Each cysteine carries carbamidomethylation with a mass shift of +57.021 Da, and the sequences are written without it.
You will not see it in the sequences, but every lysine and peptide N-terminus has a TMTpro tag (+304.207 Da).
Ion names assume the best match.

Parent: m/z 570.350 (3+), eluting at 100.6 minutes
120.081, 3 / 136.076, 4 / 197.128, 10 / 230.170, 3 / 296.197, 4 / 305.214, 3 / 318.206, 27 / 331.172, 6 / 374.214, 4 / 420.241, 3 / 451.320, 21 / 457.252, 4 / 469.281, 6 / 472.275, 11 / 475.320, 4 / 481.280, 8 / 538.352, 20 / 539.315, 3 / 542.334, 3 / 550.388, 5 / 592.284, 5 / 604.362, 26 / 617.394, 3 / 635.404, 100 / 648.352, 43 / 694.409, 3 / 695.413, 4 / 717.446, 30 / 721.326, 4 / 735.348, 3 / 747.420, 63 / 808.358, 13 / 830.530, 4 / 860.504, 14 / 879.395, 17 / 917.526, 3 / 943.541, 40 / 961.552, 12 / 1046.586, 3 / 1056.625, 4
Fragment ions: 305.214 [cleaved tag], 318.206 [y3++], 420.241 [b1], 451.320 [y1], 538.352 [y2], 617.394 [y3-H2O], 635.404 [y3], 648.352 [b3], 747.420 [b4], 860.504 [b5], 943.541 [b6-H2O], 961.552 [b6], 1056.625 [b7-H2O]
Plausible peptides:
* DLDVITIPSK	high, 99%
Mods: only the fixed ones
Chemical formula: C65[13C]14H135N13[15N]4O23
Calculated monoisotopic mass: 1708.0268 Da
Organism: Homo sapiens
Measured neutral mass: 1708.028 Da
Order taken from the database: L2-D3

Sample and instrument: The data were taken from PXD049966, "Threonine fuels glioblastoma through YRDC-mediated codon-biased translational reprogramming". The material is from Homo sapiens. The sample: strain: GSC456; material: glioblastoma stem cells; health: glioblastoma; fraction: 04. Enzymatic digestion was performed using trypsin. These are HCD spectra acquired on Orbitrap Fusion Lumos.